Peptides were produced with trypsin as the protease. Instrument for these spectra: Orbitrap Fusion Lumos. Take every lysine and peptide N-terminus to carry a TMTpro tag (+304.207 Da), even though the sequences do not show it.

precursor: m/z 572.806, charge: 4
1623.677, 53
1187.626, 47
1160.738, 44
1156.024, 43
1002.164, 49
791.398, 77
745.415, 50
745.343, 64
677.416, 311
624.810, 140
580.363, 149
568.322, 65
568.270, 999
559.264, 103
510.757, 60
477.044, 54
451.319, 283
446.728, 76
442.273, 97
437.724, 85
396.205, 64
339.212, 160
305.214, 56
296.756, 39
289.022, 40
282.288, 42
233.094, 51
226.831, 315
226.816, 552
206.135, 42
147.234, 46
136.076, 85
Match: HYADTQDLYSLPEK
Conf.: near certain, 99%
Mods: only the fixed ones; Chemical formula: C91[13C]14H160N20[15N]4O32; Bonds covered: 9 of 13; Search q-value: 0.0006; Measured neutral mass: 2287.195 Da
Ion assignments: b7++ (568.27); y3 (677.42); y1 (451.32); y3++ (339.21); y2 (580.36); b8++ (624.81); b7-H2O++ (559.26); b1 (442.27); Imm-Y (136.08); b5-H2O++ (437.72); b4 (791.40); b5++ (446.73); b4++ (396.21); b6++ (510.76); intact tag (305.21)